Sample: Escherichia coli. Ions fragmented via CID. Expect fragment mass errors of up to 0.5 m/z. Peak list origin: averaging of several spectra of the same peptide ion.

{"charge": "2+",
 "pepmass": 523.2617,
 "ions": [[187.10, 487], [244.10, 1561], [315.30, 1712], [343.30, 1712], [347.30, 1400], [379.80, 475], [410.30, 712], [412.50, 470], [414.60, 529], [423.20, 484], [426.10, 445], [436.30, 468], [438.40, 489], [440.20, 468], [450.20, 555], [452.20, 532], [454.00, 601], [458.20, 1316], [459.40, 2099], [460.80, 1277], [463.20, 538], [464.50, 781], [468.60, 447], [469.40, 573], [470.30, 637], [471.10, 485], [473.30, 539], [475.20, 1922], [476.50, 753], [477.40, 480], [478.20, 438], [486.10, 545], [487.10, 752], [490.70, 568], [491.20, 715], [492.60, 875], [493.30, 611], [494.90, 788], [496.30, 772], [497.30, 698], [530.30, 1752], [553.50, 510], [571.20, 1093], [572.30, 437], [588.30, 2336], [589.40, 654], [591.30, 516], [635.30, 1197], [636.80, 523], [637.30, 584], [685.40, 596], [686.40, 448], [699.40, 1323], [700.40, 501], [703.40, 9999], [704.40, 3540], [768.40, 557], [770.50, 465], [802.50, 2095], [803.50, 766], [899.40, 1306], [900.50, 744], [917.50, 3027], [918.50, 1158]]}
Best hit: GADVDLQAEK
Estimated probability: 0.99
Molecular formula: C43H72N12O18
Bonds covered: 8 of 9
Source protein: Sec-independent protein translocase protein TatE (tatE, P0A843)
Residues: 53-62
Order not fixed by the main ion series: G1-A2
Fragment annotation: b3 at 244.10, a4 at 315.30, b4 or y6-H2O²⁺ at 343.30, y3 at 347.30, b5-H2O at 440.20, b5 at 458.20, y8²⁺ at 459.40, y4 at 475.20, b6 at 571.20, b6+i at 572.30, y5 at 588.30, y5+i at 589.40, y6-H2O at 685.40, b7 at 699.40, b7+i at 700.40, y6 at 703.40, y6+i at 704.40, b8 at 770.50, y7 at 802.50, y7+i at 803.50, b9 at 899.40, y8 at 917.50, y8+i at 918.50